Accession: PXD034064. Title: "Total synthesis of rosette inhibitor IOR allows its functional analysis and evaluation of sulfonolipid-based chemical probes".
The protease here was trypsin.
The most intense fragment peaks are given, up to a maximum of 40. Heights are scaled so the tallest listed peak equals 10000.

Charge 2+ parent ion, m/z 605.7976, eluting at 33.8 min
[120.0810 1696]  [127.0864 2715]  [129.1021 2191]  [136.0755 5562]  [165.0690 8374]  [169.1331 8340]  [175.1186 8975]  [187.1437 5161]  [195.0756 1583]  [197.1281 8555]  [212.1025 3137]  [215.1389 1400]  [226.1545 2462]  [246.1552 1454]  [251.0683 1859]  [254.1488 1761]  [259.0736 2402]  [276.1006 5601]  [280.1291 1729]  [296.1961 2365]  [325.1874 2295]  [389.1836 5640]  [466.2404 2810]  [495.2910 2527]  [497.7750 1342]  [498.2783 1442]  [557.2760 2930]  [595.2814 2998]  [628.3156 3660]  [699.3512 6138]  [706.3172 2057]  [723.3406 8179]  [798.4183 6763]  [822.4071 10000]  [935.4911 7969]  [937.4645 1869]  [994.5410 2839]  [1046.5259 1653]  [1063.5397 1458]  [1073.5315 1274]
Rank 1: M(+15.99)QLVQEYQR 99%
Modified residues: oxidation on M1
Error: -0.5 ppm
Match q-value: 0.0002
Labelled peaks: 136.08 -> immonium Y, 175.12 -> y1+, 212.10 -> b2-CH4SO+, 259.07 -> b2-NH3+, 276.10 -> b2+, 325.19 -> b3-CH4SO+, 389.18 -> b3+, 466.24 -> y3+, 595.28 -> y4+, 706.32 -> y5-NH3+, 723.34 -> y5+, 822.41 -> y6+, 935.49 -> y7+, 1046.53 -> y8-NH3+, 1063.54 -> y8+